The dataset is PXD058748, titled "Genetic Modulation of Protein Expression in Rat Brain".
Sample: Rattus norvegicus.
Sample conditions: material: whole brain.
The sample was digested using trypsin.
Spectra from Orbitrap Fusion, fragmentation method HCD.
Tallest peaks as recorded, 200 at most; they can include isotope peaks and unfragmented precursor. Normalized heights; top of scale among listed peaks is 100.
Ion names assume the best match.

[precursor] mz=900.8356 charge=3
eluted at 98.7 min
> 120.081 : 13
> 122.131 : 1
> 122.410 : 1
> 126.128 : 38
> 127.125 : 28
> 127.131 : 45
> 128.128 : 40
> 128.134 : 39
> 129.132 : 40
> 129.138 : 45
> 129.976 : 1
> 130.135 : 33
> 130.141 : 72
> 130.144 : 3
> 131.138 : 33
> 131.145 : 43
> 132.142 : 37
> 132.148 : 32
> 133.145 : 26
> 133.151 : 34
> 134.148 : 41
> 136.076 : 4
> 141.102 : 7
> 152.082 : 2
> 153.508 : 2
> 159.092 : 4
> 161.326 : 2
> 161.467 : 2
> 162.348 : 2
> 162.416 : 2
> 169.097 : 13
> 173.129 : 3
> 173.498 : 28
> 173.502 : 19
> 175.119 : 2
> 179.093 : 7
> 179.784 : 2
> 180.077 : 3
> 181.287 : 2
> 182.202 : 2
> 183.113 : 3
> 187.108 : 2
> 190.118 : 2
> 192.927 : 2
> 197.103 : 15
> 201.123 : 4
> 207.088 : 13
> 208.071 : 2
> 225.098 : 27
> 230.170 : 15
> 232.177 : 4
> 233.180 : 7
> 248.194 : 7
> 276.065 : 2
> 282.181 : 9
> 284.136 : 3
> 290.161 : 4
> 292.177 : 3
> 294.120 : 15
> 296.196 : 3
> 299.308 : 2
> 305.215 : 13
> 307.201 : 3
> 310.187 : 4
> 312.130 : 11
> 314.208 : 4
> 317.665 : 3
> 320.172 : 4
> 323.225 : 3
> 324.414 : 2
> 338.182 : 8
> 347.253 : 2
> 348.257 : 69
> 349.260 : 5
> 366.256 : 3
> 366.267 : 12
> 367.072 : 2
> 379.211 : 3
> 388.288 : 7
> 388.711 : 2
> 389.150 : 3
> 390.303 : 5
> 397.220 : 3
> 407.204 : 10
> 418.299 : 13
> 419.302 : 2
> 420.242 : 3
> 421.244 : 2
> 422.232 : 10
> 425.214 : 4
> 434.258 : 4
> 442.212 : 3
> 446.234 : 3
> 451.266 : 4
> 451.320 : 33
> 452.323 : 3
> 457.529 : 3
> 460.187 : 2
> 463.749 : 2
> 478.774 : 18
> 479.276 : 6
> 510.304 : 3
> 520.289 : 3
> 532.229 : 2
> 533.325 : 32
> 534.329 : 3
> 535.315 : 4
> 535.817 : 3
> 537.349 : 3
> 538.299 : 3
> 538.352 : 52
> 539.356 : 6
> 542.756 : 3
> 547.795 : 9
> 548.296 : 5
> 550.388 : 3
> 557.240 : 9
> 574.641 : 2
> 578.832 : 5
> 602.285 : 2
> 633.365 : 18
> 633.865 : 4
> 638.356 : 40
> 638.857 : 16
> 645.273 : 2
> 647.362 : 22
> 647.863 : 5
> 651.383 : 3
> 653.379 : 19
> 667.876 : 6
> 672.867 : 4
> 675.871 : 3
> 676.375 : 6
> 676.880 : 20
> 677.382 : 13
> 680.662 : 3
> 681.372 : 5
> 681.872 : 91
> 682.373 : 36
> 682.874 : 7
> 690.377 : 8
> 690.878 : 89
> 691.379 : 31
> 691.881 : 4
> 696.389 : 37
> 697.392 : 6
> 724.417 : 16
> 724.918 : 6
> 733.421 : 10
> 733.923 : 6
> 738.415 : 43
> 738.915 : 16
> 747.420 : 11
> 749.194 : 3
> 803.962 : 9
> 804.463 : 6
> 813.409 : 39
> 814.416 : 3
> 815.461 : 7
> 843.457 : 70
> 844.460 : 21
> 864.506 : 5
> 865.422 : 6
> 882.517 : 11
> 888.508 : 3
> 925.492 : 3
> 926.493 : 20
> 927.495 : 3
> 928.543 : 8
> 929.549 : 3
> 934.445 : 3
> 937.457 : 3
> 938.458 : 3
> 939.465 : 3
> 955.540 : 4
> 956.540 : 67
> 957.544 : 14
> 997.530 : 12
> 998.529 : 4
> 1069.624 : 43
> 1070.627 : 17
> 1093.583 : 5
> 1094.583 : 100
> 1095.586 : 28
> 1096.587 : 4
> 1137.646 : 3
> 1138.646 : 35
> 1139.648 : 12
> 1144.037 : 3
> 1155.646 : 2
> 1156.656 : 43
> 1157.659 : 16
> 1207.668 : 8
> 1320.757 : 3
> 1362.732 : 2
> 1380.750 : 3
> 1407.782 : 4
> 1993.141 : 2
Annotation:
451.320  y1 +K(+304.21)
538.352  y2 +S
653.379  y3 +D
813.409  y4 +C(+57.02)
407.204  y4²⁺
926.493  y5 +L
463.749  y5²⁺
997.530  y6 +A
1094.583  y7 +P
547.795  y7²⁺
1207.668  y8 +L
1320.757  y9 +L
1407.782  y10 +S
418.299  b1 +(+304.21)-L
533.325  b2 +D
696.389  b3 +Y
843.457  b4 +F
956.540  b5 +L
1069.624  b6 +L
1156.656  b7 +S
647.362  b8²⁺ +H
1380.750  b9 +S
690.878  b9²⁺
747.420  b10²⁺ +L
803.962  b11²⁺ +L
1138.646  b7-H2O
638.356  b8-H2O²⁺
1362.732  b9-H2O
681.872  b9-H2O²⁺
738.415  b10-H2O²⁺
390.303  a1
815.461  a4
928.543  a5
141.102  internal-PA-CO
169.097  internal-PA
173.129  internal-LS-CO
183.113  internal-LS-H2O
197.103  internal-SH-CO
201.123  internal-LS
207.088  internal-SH-H2O
225.098  internal-SH
276.065  internal-C(+57.02)D
282.181  internal-LPA
294.120  internal-SHS-H2O
296.196  internal-LLS-H2O
312.130  internal-SHS
314.208  internal-LLS
320.172  internal-LSH-H2O
338.182  internal-LSH
389.150  internal-LC(+57.02)D
425.214  internal-LSHS
442.212  internal-PALC(+57.02)
451.266  internal-LLSH
460.187  internal-ALC(+57.02)D
557.240  internal-PALC(+57.02)D
120.081  immonium F
136.076  immonium Y
305.215  whole tag
126.128  tag reporter
127.125  tag reporter
127.131  tag reporter
128.128  tag reporter
128.134  tag reporter
129.132  tag reporter
129.138  tag reporter
130.135  tag reporter
130.141  tag reporter
130.144  tag reporter
131.138  tag reporter
131.145  tag reporter
132.142  tag reporter
132.148  tag reporter
133.145  tag reporter
133.151  tag reporter
134.148  tag reporter
419.302  b1+i
452.323  y1+i
534.329  b2+i
539.356  y2+i
548.296  y7²⁺+i
638.857  b8-H2O²⁺+i
647.863  b8²⁺+i
682.373  b9-H2O²⁺+i
682.874  b9-H2O²⁺+2i
691.379  b9²⁺+i
691.881  b9²⁺+2i
697.392  b3+i
738.915  b10-H2O²⁺+i
804.463  b11²⁺+i
814.416  y4+i
844.460  b4+i
927.495  y5+i
929.549  a5+i
957.544  b5+i
998.529  y6+i
1070.627  b6+i
1095.586  y7+i
1096.587  y7+2i
1139.648  b7-H2O+i
1157.659  b7+i
Ranking:
- (+304.21)-LDYFLLSHSLLPALC(+57.02)DSK(+304.21), 0.99
PTMs: a TMTpro tag on the N-terminus, carbamidomethylation on C15 and a TMTpro tag on K18
Formula: C112[13C]14H200N24[15N]4O34S
Cleavages seen: 17 of 17
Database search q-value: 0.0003
Source protein: DNA repair nuclease/redox regulator APEX1 (Apex1, P43138)
Position in protein: 281-298
Protein's organism: Rattus norvegicus
Order not fixed by the main ion series: none